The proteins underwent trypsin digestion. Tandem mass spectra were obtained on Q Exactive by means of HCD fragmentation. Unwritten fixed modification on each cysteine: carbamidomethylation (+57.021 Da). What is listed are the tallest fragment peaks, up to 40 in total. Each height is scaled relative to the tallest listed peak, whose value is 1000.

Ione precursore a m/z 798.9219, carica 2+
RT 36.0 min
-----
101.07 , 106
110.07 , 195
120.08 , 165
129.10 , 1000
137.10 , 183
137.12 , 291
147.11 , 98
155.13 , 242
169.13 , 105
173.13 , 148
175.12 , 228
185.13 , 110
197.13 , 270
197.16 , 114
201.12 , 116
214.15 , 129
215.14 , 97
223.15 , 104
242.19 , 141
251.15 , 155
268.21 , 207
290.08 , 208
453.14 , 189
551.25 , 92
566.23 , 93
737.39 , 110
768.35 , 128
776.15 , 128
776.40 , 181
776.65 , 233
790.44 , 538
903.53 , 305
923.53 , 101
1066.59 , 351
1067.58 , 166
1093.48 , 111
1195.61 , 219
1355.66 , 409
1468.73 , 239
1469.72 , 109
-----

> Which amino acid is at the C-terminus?
Arginine, R.

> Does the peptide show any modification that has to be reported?
No, none to report.

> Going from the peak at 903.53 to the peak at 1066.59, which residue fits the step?
gap=163.06; residue=tyrosine (Y); residue mass=163.06

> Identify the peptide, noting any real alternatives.
KLCEYITQTTLAR
Estimated confidence: 99%

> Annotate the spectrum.
y7 = 790.44; y11 = 1355.66; y9 = 1066.59; y8 = 903.53; y12 = 1468.73; y1 = 175.12; y10 = 1195.61; int CEY = 453.14; b2 = 242.19; imm Q = 101.07; int LCEY = 566.23

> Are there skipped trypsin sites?
Cleavage was missed after K1, for a total of 1.

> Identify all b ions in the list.
b2.